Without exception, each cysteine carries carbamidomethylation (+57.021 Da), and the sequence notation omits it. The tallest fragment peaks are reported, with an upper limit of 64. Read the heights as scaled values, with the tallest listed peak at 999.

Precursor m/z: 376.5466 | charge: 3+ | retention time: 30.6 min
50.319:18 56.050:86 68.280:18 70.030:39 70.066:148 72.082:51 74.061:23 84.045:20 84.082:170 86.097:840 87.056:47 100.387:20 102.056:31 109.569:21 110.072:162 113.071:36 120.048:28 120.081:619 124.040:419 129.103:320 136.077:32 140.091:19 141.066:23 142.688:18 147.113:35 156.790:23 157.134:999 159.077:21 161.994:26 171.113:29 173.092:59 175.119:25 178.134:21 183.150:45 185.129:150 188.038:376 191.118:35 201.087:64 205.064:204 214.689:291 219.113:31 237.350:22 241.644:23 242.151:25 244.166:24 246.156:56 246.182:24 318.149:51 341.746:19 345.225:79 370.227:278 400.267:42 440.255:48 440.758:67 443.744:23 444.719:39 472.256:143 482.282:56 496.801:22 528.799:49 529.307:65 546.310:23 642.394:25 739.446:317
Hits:
- ALGM(ox)PLERPK: 99%
Modifications: oxidation on M4
Chemical formula: C49H86N14O14S
Cleavages seen: 9 of 9
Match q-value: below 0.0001
Protein: Citrate synthase (CNAG_00061, J9VHV5)
Protein positions: 441-450
Organism: Cryptococcus neoformans
Fragment assignments:
50.319 18 ?
56.050 86 ?
68.280 18 ?
70.030 39 ?
70.066 148 immonium P
72.082 51 ?
74.061 23 y1++
84.045 20 immonium E-H2O
84.082 170 immonium K-NH3
86.097 840 immonium L/I
87.056 47 ?
100.387 20 ?
102.056 31 immonium E
109.569 21 ?
110.072 162 ?
113.071 36 ?
120.048 28 ?
120.081 619 ?
124.040 419 ?
129.103 320 y1-H2O
136.077 32 ?
140.091 19 ?
141.066 23 ?
142.688 18 ?
147.113 35 y1
156.790 23 ?
157.134 999 a2
159.077 21 ?
161.994 26 ?
171.113 29 int(LG)
173.092 59 ?
175.119 25 ?
178.134 21 ?
183.150 45 ?
185.129 150 b2
188.038 376 ?
191.118 35 ?
201.087 64 ?
205.064 204 int(GM(ox))
214.689 291 ?
219.113 31 ?
237.350 22 ?
241.644 23 ?
242.151 25 b3
244.166 24 y2
246.156 56 ?
246.182 24 ?
318.149 51 int(LGM(ox))
341.746 19 ?
345.225 79 ?
370.227 278 y6++
400.267 42 y3
440.255 48 y8-CH4SO++
440.758 67 ?
443.744 23 y7++
444.719 39 ?
472.256 143 y8++
482.282 56 ?
496.801 22 y9-CH4SO++
528.799 49 y9++
529.307 65 y4
546.310 23 ?
642.394 25 y5
739.446 317 y6

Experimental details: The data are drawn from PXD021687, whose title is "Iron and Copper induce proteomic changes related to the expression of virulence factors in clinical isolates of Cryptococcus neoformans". Source species: Cryptococcus neoformans VNI. Cells were broken by bead beating in lysis buffer and the cytoplasmic extract was cleaned on a concentrator gel. Proteins were reduced, alkylated and digested in-gel with trypsin. Label-free nanoLC-MS/MS was run on an EASY-nLC1000 with a Q Exactive HF. Sample conditions: strain: clinical isolate 2807 (VNI); material: cytoplasmic protein extract of yeast cells; medium: minimal medium. Digestion was done with trypsin. Run on Q Exactive HF.